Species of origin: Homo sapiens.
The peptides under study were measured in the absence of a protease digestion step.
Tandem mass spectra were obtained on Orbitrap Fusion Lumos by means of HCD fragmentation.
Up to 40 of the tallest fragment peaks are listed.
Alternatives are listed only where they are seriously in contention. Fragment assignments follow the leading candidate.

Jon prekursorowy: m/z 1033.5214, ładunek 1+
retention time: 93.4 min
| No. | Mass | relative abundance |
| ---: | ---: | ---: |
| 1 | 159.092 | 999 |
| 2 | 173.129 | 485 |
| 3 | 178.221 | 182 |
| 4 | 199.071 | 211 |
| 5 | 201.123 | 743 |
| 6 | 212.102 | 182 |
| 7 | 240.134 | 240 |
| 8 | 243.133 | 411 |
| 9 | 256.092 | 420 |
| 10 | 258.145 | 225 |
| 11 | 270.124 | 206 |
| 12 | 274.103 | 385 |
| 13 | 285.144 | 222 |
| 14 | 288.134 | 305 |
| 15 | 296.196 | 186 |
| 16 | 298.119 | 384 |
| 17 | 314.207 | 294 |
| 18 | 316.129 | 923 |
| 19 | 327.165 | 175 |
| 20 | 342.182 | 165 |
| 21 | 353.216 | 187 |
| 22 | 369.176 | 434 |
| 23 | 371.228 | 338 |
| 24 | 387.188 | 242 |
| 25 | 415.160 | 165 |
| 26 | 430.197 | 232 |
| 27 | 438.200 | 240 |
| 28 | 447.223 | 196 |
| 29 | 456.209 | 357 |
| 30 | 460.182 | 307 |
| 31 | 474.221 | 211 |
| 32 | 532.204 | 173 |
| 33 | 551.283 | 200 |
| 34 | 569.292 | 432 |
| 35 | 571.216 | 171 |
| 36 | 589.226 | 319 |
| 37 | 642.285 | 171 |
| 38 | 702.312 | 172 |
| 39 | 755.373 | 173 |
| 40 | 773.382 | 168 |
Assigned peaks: 447.223 y3; 201.123 b2; 314.207 b3; 371.228 b4; 773.382 b7; 243.133 y2-18; 702.312 y6-18; 353.216 b4-18; 569.292 b6-18; 755.373 b7-18; 173.129 a2; 240.134 int(IGS-18); 256.092 int(GSE-18); 258.145 int(IGS); 274.103 int(GSE); 387.188 int(IGSE); 460.182 int(GSEW); 532.204 int(SEWE); 159.092 immonium W
Peptide call: SLIGSEWEL [0.99]
Calculated monoisotopic mass: 1032.5128 Da | Matched intensity: 54% | Bond coverage: 5 of 8 | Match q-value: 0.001 | Taxon: Homo sapiens